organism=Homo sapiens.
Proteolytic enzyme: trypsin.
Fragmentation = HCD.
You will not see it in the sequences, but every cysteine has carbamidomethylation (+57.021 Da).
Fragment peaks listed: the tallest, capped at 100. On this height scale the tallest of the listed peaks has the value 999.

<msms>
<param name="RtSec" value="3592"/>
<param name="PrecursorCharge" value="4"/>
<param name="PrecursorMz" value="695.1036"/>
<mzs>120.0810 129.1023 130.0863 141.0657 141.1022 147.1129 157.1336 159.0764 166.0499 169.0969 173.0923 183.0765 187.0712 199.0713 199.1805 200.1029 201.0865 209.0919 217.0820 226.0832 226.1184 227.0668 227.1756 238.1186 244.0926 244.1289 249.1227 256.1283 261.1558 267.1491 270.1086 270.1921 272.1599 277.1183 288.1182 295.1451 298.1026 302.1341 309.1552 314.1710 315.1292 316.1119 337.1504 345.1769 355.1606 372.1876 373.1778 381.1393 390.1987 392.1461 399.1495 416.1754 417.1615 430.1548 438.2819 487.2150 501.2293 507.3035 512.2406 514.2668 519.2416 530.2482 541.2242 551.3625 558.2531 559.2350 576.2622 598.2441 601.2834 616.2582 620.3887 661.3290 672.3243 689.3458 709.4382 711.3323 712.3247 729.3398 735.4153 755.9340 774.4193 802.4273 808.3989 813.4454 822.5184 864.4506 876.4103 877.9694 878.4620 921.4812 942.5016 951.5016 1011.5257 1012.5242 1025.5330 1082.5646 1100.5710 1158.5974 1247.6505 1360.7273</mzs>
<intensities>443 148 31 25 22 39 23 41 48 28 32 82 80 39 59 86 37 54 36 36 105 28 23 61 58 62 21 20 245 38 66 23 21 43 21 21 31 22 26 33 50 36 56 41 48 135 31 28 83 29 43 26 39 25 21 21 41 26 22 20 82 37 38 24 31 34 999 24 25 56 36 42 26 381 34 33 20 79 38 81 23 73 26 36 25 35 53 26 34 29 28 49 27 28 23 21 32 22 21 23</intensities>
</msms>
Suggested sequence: AQDTAELFFEDIRLPASALLGEENK, 0.99
Calculated mass: 2776.3919 Da
Precursor error: -2.4 ppm
Intensity explained: 79%
Protein: Long-chain specific acyl-CoA dehydrogenase, mitochondrial (ACADL, P28330)
Protein positions: 255-279
Taxon: Homo sapiens
Order not fixed by the main ion series: A1-Q2, I12-A18
Assigned peaks: 120.0810 immonium F, 129.1023 y(1)-H2O+, 130.0863 y(1)-NH3+, 141.0657 AS-H2O internal, 141.1022 PA-CO internal, 147.1129 y(1)+, 159.0764 AS internal, 169.0969 PA internal, 173.0923 TA internal, 183.0765 b(2)-NH3+, 187.0712 GE internal, 199.0713 DT-H2O internal, 199.1805 LL-CO internal, 200.1029 b(2)+, 201.0865 AE internal, 217.0820 DT internal, 227.1756 LL internal, 238.1186 PAS-H2O internal, 244.0926 QD internal, 244.1289 y(2)-NH3+, 249.1227 FE-CO internal, 256.1283 PAS internal, 261.1558 y(2)+, 267.1491 FF-CO internal, 270.1086 DTA-H2O internal, 270.1921 IR internal, 272.1599 SAL internal, 277.1183 FE internal, 288.1182 DTA internal, 295.1451 FF internal, 298.1026 b(3)-NH3+, 302.1341 TAE internal, 314.1710 AEL internal, 315.1292 b(3)+, 316.1119 GEE internal, 345.1769 y(6)++, 372.1876 y(3)-H2O+, 390.1987 y(3)+, 392.1461 FED internal, 399.1495 b(4)-NH3+, 416.1754 b(4)+, 417.1615 DTAE internal, 430.1548 GEEN internal, 438.2819 RLPA internal, 487.2150 b(5)+, 501.2293 y(4)-H2O+, 519.2416 y(4)+, 558.2531 y(5)-H2O+, 559.2350 y(5)-NH3+, 576.2622 y(5)+, 598.2441 b(6)-H2O+, 616.2582 b(6)+, 672.3243 y(6)-NH3+, 689.3458 y(6)+, 711.3323 b(7)-H2O+, 729.3398 b(7)+, 755.9340 y(14)++, 802.4273 y(7)+, 813.4454 y(15)++, 876.4103 b(8)+, 877.9694 y(16)++, 951.5016 y(17)++